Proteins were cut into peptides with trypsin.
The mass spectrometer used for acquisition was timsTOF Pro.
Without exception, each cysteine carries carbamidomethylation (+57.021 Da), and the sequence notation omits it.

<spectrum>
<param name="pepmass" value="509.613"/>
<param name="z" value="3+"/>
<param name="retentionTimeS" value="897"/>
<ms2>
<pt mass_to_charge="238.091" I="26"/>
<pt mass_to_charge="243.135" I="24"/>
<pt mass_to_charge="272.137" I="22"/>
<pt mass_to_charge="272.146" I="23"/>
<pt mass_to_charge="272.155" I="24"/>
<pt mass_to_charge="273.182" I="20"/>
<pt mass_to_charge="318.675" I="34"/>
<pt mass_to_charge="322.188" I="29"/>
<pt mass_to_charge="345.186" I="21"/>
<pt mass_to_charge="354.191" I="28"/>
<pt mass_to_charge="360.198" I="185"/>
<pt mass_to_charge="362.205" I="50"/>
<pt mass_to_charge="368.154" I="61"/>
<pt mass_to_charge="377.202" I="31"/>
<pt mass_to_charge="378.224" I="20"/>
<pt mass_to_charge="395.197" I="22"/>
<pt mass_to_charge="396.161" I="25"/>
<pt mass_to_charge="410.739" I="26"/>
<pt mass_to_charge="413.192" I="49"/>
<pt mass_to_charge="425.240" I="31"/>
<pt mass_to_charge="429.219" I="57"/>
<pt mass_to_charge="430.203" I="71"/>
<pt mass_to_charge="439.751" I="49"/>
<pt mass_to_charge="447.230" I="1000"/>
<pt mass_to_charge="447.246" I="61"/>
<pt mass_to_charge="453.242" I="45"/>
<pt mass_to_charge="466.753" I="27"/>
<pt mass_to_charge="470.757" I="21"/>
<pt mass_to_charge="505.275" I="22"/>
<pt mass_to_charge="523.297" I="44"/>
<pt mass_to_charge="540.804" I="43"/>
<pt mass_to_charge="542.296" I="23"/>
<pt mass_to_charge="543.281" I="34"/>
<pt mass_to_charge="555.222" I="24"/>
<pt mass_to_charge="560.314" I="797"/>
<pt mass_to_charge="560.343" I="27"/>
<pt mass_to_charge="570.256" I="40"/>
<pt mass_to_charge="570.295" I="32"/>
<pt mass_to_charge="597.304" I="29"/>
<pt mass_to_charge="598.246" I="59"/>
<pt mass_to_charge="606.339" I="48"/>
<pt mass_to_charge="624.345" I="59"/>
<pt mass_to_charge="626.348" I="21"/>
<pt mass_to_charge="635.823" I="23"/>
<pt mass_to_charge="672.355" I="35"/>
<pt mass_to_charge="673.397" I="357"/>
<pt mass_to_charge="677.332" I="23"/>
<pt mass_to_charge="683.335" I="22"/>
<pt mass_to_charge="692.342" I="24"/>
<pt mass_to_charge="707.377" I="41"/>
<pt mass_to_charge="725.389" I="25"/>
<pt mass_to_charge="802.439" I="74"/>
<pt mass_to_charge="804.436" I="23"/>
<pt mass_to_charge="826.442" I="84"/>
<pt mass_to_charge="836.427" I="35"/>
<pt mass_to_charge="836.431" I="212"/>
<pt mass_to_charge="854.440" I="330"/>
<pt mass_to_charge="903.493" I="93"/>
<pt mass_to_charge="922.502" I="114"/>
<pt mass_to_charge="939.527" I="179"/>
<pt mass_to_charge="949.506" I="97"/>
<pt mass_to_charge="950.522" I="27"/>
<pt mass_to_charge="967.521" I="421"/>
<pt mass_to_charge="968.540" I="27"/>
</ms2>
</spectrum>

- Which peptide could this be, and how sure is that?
  KKHETTELISANR - near certain, 99%

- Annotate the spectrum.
  EL internal = 243.14, y2-NH3 = 272.14, y5-NH3²⁺ = 272.15, b6-H2O²⁺ = 354.19, y3 = 360.20, HET internal = 368.15, y4-H2O = 429.22, y4-NH3 = 430.20, y4 = 447.23, b4 = 523.30, b9²⁺ = 540.80, y5 = 560.31, b5-H2O = 606.34, b5 = 624.35, y11²⁺ = 635.82, y6 = 673.40, b6-H2O = 707.38, b6 = 725.39, y7 = 802.44, a7 = 826.44, b7-H2O = 836.43, b7 = 854.44, y8 = 903.49, a8 = 939.53, b8-H2O = 949.51, b8 = 967.52

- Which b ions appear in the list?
  b4, b5, b6, b7, b8 and b9.

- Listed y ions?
  y3, y4, y5, y6, y7, y8 and y11.